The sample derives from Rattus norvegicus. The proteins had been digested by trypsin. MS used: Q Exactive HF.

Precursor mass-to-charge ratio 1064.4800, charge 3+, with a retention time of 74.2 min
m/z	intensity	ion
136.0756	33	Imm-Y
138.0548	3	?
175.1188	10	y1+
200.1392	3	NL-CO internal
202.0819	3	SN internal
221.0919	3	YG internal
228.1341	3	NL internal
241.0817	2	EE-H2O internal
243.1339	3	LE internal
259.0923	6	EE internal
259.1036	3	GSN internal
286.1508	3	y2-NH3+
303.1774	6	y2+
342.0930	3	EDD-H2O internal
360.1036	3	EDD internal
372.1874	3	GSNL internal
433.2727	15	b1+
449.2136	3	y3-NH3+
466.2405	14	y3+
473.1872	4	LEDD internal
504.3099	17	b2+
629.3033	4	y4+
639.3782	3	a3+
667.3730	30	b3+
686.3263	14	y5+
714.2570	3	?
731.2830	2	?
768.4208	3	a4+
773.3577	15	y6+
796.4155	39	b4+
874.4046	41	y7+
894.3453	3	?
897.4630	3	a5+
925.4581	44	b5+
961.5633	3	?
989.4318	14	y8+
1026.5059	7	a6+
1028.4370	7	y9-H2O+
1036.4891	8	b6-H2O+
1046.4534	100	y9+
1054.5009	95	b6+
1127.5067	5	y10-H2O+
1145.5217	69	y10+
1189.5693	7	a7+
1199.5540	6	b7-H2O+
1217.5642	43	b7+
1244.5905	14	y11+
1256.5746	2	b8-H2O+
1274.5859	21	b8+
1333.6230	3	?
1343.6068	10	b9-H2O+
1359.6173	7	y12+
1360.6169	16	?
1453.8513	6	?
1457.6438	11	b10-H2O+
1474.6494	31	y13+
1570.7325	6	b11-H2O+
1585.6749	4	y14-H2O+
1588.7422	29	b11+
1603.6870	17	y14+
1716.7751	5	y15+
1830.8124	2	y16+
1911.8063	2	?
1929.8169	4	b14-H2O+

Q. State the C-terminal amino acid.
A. Residue: arginine (R).

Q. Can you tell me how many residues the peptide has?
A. 25 residues in total.

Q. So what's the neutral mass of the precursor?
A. 3190.418 Da, found by subtracting 1.00728 from the m/z and multiplying the difference by 3.

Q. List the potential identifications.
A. [TMTpro]-QAYEEEYGSNLEDDVVGDTSGYYQR
Confidence: confident
Alternatives: none found

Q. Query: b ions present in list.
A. b1, b2, b3, b4, b5, b6, b7, b8 and b11.

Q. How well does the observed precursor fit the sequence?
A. From the calculated m/z, 1064.4798, an error of +0.2 ppm follows.

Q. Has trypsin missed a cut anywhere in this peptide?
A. Zero.